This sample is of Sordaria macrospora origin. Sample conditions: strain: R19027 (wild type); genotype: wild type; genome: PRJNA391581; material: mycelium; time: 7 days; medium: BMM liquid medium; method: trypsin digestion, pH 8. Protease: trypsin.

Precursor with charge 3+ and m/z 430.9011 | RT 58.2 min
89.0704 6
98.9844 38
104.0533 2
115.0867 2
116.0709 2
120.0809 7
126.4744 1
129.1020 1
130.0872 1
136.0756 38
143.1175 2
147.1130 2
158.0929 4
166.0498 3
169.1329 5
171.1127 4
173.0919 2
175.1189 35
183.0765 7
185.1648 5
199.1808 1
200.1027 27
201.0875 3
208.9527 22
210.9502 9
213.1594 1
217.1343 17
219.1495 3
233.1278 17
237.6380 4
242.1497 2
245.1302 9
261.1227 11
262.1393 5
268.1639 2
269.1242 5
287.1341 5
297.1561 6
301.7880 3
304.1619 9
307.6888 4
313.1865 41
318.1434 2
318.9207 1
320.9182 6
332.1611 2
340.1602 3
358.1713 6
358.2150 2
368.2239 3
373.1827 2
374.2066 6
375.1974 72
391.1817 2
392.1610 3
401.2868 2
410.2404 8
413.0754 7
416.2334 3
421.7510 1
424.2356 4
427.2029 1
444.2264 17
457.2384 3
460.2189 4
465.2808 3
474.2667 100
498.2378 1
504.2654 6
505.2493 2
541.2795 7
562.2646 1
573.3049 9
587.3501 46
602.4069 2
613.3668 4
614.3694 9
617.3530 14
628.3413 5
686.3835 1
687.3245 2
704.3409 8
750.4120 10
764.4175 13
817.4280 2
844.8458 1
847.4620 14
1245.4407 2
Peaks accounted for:
- 175.1189: y1 +R
- 304.1619: y2 +E
- 375.1974: y3 +A
- 474.2667: y4 +V
- 237.6380: y4^2
- 587.3501: y5 +L
- 750.4120: y6 +Y
- 847.4620: y7 +P
- 424.2356: y7^2
- 200.1027: b2 +AQ
- 313.1865: b3 +L
- 444.2264: b4 +M
- 541.2795: b5 +P
- 704.3409: b6 +Y
- 817.4280: b7 +L
- 158.0929: y1-17
- 287.1341: y2-17
- 358.1713: y3-17
- 457.2384: y4-17
- 183.0765: b2-17
- 427.2029: b4-17
- 416.2334: a4
- 143.1175: int. VA-28
- 171.1127: int. VA
- 173.0919: int. AE-28
- 185.1648: int. LV-28
- 201.0875: int. AE
- 213.1594: int. LV
- 217.1343: int. LM-28
- 233.1278: int. PY-28
- 242.1497: int. QL
- 245.1302: int. LM
- 261.1227: int. PY
- 374.2066: int. PYL
- 392.1610: int. MPY
- 505.2493: int. LMPY
- 104.0533: imm M
- 136.0756: imm Y
Peptide call: AQLMPYLVAER, probability 0.99
Intensity explained: 69%
Bonds covered: 9 of 10
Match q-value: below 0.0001
Measured neutral mass: 1289.681 Da